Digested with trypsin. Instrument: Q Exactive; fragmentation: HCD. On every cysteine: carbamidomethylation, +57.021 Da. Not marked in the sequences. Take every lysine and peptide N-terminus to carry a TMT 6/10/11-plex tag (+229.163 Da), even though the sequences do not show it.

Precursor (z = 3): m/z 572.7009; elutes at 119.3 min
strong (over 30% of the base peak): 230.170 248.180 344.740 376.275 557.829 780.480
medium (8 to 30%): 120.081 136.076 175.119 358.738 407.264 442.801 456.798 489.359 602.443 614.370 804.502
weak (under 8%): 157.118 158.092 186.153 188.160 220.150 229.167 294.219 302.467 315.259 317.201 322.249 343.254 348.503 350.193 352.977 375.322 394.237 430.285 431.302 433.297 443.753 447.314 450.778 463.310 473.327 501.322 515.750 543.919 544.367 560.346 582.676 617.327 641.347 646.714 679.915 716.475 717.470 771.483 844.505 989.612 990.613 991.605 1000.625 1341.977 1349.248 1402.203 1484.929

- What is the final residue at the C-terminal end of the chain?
  Lysine, symbol K.

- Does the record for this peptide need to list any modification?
  Modifications to report: none.

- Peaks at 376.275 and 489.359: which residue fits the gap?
  Delta = 113.084; match: leucine or isoleucine (L/I) (residue mass 113.084).

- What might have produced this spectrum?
  KEPVSDILK
Confidence: near certain, 99%

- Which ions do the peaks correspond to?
  230.17 tag ion | 294.22 b1++ | 358.74 b2++ | 376.28 y1 | 394.24 y5-NH3++ | 407.26 b3++ | 456.80 b4++ | 489.36 y2 | 557.83 b6++ | 602.44 y3 | 614.37 b7++ | 716.48 b2 | 717.47 y4 | 804.50 y5 | 1000.63 y7